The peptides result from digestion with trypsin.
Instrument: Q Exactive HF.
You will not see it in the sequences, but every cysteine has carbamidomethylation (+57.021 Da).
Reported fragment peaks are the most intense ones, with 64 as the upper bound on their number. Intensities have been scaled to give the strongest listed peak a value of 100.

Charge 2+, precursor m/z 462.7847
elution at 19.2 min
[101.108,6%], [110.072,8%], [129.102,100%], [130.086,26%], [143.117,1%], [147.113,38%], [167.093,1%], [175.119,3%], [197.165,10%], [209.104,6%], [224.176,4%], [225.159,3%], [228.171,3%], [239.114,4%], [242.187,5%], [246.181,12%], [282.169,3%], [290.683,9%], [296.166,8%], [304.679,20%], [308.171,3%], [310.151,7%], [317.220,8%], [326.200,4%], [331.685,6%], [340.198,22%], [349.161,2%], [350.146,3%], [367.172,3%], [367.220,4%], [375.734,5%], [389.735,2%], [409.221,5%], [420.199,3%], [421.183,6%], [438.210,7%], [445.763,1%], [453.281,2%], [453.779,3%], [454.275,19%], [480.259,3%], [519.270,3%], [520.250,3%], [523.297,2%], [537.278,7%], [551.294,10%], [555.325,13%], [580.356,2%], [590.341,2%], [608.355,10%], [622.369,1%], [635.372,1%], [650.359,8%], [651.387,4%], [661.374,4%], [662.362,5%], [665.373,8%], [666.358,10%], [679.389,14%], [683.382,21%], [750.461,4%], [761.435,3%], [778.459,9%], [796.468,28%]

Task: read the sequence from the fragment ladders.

Since the precursor at m/z 462.7847 has charge 2+, its neutral mass is 923.555 Da.

Series: y; read from: C-terminus; start: water plus a proton (19.018):
y1 147.113: +128.095 = K
y2 246.181: +99.068 = V
y3 317.220: +71.039 = A
y4 454.275: +137.055 = H
y5 555.325: +101.050 = T
y6 683.382: +128.057 = Q
y7 796.468: +113.086 = L/I
Spacing between the final y ion and MH+: 128.09 = K

For the b series, read from the N-terminus and start from a proton (1.007):
b2 242.187: +241.180 = a gap that may be K + L/I (this step gives no order)
b 608.355: +366.168 = an open gap
b 679.389: +71.034 = A
b 778.459: +99.070 = V
From the last b ion up to MH+ less water: 128.09 = K

Record: peptide KLQTHAVK, matched; mass 923.555 Da, calculated. The ladders do not distinguish L from I.

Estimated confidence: very strong
Identified fragments:
147.113,y(1)
246.181,y(2)
317.220,y(3)
454.275,y(4)
555.325,y(5)
683.382,y(6)
796.468,y(7)
242.187,b(2)
608.355,b(5)
304.679,b(5)^2
679.389,b(6)
340.198,b(6)^2
778.459,b(7)
389.735,b(7)^2
129.102,y(1)-H2O
130.086,y(1)-NH3
228.171,y(2)-H2O
665.373,y(6)-H2O
666.358,y(6)-NH3
224.176,b(2)-H2O
225.159,b(2)-NH3
453.281,b(4)-H2O
590.341,b(5)-H2O
296.166,b(5)-NH3^2
661.374,b(6)-H2O
662.362,b(6)-NH3
331.685,b(6)-NH3^2
761.435,b(7)-NH3
101.108,a(1)
580.356,a(5)
750.461,a(7)
453.779,prec-H2O^2
209.104,internal-HA
239.114,internal-TH
308.171,internal-HAV
310.151,internal-THA
349.161,internal-QTH-H2O
367.172,internal-QTH
409.221,internal-THAV
438.210,internal-QTHA
480.259,internal-LQTH
110.072,imm H